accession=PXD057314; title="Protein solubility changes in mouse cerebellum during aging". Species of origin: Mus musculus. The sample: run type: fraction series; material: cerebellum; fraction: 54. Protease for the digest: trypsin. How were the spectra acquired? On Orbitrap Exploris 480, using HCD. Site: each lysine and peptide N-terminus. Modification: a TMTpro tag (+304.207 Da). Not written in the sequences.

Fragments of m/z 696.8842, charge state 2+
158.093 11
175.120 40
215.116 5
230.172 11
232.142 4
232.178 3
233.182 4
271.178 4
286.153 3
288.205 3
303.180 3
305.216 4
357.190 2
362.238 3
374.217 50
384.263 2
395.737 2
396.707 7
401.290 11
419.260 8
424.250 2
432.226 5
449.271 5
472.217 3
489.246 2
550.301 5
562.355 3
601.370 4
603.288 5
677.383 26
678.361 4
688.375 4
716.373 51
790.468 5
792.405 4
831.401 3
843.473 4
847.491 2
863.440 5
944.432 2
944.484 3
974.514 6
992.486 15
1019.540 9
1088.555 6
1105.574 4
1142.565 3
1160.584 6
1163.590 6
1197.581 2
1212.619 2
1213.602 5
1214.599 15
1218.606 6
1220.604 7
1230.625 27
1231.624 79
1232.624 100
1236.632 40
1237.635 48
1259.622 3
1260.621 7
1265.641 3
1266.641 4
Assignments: 175.120 y(1) +R; 288.205 y(2) +I; 401.290 y(3) +I; 601.370 y(5) +AE; 843.473 y(7) +QN; 974.514 y(8) +M; 419.260 b(1) +N; 550.301 b(2) +M; 678.361 b(3) +Q; 792.405 b(4) +N; 863.440 b(5) +A; 992.486 b(6) +E; 1105.574 b(7) +I; 158.093 y(1)-NH3; 271.178 y(2)-NH3; 384.263 y(3)-NH3; 688.375 parent-NH3(2+); 305.216 intact tag
Match: NMQNAEIIR (confidence 90%)
Mods: only the fixed ones | Chemical formula: C52[13C]7H102N16[15N]2O18S | Error: +1.6 ppm | Explained intensity: 19% | Backbone bonds with an ion: 8 of 8 | Protein: Cohesin subunit SA-1 (Stag1, Q9D3E6) | Observed mass: 1391.754 Da | Residues the ladder does not order: none